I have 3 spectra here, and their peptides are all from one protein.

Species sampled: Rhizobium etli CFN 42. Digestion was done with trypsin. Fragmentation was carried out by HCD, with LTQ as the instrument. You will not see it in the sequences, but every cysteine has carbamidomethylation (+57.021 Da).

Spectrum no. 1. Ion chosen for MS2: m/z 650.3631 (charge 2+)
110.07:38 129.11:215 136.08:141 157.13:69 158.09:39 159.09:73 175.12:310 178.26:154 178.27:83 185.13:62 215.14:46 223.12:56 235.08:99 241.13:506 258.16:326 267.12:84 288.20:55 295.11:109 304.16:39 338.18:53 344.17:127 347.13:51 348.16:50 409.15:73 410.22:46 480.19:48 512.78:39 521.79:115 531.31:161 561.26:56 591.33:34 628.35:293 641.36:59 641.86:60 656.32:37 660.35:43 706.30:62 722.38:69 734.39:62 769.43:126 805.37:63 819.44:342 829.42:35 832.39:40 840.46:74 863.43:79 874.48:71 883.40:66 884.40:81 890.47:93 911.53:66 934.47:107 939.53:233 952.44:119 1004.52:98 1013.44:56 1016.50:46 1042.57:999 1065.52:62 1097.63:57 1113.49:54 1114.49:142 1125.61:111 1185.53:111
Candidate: TRPATLEAVWR
Conf.: 0.99
Annotation: 158.09 (y1-NH3), 159.09 (imm W), 175.12 (y1), 215.14 (internal TL), 241.13 (b2-NH3), 258.16 (b2), 338.18 (b3-NH3), 344.17 (y2-NH3), 512.78 (y9-H2O++), 521.79 (y9++), 531.31 (y4), 591.33 (y10-NH3++), 641.36 (p-H2O++), 641.86 (p-H2O++ isotope), 660.35 (y5), 769.43 (b7), 840.46 (b8), 874.48 (y7), 911.53 (a9), 939.53 (b9), 1042.57 (y9), 1125.61 (b10)

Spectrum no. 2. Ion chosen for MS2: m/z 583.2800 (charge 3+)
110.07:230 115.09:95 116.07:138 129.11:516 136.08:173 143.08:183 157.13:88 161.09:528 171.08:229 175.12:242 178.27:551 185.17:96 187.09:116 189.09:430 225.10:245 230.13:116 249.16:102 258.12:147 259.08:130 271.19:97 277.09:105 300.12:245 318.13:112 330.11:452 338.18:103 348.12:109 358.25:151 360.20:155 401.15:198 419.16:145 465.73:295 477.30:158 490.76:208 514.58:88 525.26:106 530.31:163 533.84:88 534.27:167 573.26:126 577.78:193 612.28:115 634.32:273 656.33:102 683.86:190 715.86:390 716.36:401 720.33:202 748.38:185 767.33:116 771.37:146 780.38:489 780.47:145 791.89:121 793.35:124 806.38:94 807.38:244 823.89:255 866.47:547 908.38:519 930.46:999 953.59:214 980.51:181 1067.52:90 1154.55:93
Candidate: TSEYLSHPIFHM(+15.99)NR
Conf.: 0.99
Annotation: 110.07 (imm H), 136.08 (imm Y), 161.09 (a2), 171.08 (b2-H2O), 175.12 (y1), 189.09 (b2), 225.10 (internal SH), 300.12 (b3-H2O), 318.13 (b3), 338.18 (internal LSH), 465.73 (y7++), 534.27 (y8++), 573.26 (y4), 577.78 (y9++), 634.32 (y10++), 656.33 (y5-CH4SO), 683.86 (y11-CH4SO++), 715.86 (y11++), 716.36 (y11++ isotope), 720.33 (y5), 748.38 (y12-CH4SO++), 771.37 (y12-H2O++), 780.38 (y12++), 791.89 (y13-CH4SO++), 823.89 (y13++), 866.47 (y7-CH4SO), 930.46 (y7), 1067.52 (y8), 1154.55 (y9)

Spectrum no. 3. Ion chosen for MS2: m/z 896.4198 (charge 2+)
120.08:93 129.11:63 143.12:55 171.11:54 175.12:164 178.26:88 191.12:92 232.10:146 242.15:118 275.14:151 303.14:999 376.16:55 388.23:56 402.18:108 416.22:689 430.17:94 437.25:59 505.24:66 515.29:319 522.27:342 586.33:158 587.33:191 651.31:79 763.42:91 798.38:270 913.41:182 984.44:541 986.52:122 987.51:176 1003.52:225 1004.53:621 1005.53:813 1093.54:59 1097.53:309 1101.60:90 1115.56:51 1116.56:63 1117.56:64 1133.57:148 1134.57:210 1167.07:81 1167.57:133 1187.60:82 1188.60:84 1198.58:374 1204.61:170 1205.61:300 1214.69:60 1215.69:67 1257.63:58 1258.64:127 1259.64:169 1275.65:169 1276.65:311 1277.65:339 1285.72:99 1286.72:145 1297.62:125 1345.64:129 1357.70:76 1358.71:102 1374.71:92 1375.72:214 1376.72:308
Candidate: AFGGNFTIADFEPSYR
Conf.: 0.99
Annotation: 120.08 (imm F), 175.12 (y1), 191.12 (a2), 376.16 (internal FGGN), 430.17 (b5-NH3), 505.24 (y4-NH3), 522.27 (y4), 651.31 (y5), 798.38 (y6), 913.41 (y7), 984.44 (y8), 1097.53 (y9), 1198.58 (y10), 1345.64 (y11)

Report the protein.
Glycine dehydrogenase (decarboxylating) (gcvP, Q2K813).

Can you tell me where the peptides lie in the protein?
TRPATLEAVWR (432-442), AFGGNFTIADFEPSYR (443-458), TSEYLSHPIFHMNR (466-479).

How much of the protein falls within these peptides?
41 of 954 residues, which is 4%.